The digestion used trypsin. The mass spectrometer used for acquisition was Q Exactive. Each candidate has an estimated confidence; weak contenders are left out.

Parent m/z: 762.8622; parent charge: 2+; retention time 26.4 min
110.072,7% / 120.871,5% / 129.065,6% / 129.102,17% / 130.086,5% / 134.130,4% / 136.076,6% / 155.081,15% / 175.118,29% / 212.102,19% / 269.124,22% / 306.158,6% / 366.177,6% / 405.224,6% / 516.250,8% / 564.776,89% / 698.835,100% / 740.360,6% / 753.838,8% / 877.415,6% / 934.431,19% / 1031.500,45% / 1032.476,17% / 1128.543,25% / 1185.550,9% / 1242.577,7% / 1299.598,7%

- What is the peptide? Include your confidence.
  GAPGGGPPGSQQEVMR 0.99

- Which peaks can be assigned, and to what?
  {"698.835": "y14^2", "564.776": "y10^2", "1031.500": "y9", "175.118": "y1", "1128.543": "y10", "269.124": "int. PGGG", "212.102": "int. PGG", "934.431": "y8", "155.081": "int. PG", "1185.550": "y11", "516.250": "y9^2", "1299.598": "y13", "1242.577": "y12", "129.065": "b2", "306.158": "y2", "366.177": "int. PGGGP", "877.415": "y7", "405.224": "y3"}

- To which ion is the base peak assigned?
  The annotation at m/z 698.835 is y14^2, which stands for the last 14 residues (PGGGPPGSQQEVMR), charge 2+.

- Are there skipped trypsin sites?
  Zero.

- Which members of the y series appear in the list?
  y1, y2, y3, y7, y8, y9, y10, y11, y12, y13 and y14.